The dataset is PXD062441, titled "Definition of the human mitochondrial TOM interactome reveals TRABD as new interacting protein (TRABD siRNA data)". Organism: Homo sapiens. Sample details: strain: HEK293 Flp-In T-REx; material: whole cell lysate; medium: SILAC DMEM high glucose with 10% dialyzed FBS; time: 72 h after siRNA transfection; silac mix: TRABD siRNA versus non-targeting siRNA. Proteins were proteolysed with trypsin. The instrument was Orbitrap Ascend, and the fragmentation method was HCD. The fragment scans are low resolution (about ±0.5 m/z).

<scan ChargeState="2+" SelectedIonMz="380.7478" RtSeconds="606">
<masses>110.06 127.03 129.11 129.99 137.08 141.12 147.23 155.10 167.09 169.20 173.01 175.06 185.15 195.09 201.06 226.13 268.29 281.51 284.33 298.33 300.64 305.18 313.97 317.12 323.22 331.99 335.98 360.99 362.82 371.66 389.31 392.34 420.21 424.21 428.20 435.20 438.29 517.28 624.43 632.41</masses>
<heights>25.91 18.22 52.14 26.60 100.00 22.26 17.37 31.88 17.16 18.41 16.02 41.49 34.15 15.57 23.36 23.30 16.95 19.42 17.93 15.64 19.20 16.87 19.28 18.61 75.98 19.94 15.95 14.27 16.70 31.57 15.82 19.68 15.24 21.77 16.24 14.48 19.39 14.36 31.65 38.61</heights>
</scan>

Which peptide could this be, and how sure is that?
K[Label:13C(6)15N(2)]TVTPAK[Label:13C(6)15N(2)]
ID confidence: 99%

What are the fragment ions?
137.08 -> y1-H2O, 155.10 -> y1, 226.13 -> y2, 305.18 -> y3-H2O, 323.22 -> y3, 371.66 -> prec-H2O^2+, 420.21 -> b4-H2O, 424.21 -> y4, 438.29 -> b4, 517.28 -> b5-H2O, 624.43 -> y6

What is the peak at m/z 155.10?
m/z 155.10 corresponds to y1, i.e. the last residue (K), charge 1+.